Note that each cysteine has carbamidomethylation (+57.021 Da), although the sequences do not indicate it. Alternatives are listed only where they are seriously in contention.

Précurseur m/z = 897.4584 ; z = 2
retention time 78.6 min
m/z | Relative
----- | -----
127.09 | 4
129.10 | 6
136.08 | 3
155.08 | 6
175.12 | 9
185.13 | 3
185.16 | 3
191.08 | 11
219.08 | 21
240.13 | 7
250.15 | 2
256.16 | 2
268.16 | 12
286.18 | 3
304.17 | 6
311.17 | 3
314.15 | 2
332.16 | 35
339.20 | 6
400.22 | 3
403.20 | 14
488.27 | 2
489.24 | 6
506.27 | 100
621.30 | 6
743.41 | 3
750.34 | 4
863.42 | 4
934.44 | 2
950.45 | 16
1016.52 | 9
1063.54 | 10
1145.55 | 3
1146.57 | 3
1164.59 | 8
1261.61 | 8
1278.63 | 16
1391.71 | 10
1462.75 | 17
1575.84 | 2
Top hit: M[+15.9949]AIALNTLSLEDPSFR
ID confidence: almost certain
Also possible: none
Modifications: oxidation on M1 | Chemical formula: C78H128N20O26S | Theoretical neutral mass: 1792.9029 Da | Precursor mass error: -0.4 ppm | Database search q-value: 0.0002 | From protein: Elongation factor G (fusA, N0B7G1) | Protein positions: 428-443 | Order taken from the database: M1-A2, P13-F15
Ion assignments: 175.12 -> y1; 506.27 -> y4; 621.30 -> y5; 750.34 -> y6; 863.42 -> y7; 950.45 -> y8; 1063.54 -> y9; 1164.59 -> y10; 1278.63 -> y11; 1391.71 -> y12; 1462.75 -> y13; 1575.84 -> y14; 219.08 -> b2; 332.16 -> b3; 403.20 -> b4; 489.24 -> y4-NH3; 1146.57 -> y10-H2O; 1261.61 -> y11-NH3; 155.08 -> b2-CH4SO; 268.16 -> b3-CH4SO; 314.15 -> b3-H2O; 339.20 -> b4-CH4SO; 191.08 -> a2; 304.17 -> a3; 185.13 -> int AI; 256.16 -> int AIA

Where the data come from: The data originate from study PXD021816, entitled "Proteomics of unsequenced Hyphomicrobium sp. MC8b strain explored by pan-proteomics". The sample originates from Hyphomicrobium sp. MC8b. Conditions of this sample: strain: MC8b; material: cells; medium: mineral minimal medium; time: exponential phase; genome: PRJEB40967. Protease: trypsin. The mass spectrometer used for acquisition was Q Exactive HF.